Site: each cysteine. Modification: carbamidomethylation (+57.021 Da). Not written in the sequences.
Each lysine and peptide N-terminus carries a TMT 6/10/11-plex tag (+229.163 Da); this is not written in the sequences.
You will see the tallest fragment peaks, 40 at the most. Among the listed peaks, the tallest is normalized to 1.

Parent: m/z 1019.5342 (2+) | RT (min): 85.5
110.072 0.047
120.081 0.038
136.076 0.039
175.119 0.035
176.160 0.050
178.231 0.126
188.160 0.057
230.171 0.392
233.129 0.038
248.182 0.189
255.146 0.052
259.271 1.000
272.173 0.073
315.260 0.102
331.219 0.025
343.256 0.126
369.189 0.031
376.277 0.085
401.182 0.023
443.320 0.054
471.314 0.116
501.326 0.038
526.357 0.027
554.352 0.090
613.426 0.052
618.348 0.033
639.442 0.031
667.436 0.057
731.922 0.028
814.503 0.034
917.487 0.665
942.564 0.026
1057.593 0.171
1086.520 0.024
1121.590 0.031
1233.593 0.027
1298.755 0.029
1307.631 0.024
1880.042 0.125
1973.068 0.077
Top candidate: LQM[Oxidation]IFQDPYASLNPR
Probability correct: 0.99
Modifications: oxidation on M3
Elemental formula: C89[13C]4H145N22[15N]O26S
Precursor error: -0.9 ppm
Bond coverage: 7 of 14
Residues whose order the peaks leave open: F5-D7, P8-N13
Peak labels:
175.12: y1
272.17: y2
917.49: y8
1307.63: y11
343.26: b1
471.31: b2
618.35: b3
1121.59: b7
255.15: y2-NH3
369.19: y3-NH3
554.35: b3-CH4SO
667.44: b4-CH4SO
814.50: b5-CH4SO
942.56: b6-CH4SO
1057.59: b7-CH4SO
315.26: a1
443.32: a2
120.08: immonium F
136.08: immonium Y
230.17: whole tag

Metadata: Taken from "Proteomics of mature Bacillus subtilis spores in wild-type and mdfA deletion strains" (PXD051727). Sample organism: Bacillus subtilis PY79. The sample: strain: PY79; material: mature spores; extract: high pH reversed-phase peptide fraction; fraction: 6. The protease used was trypsin. Data were collected on Orbitrap Fusion.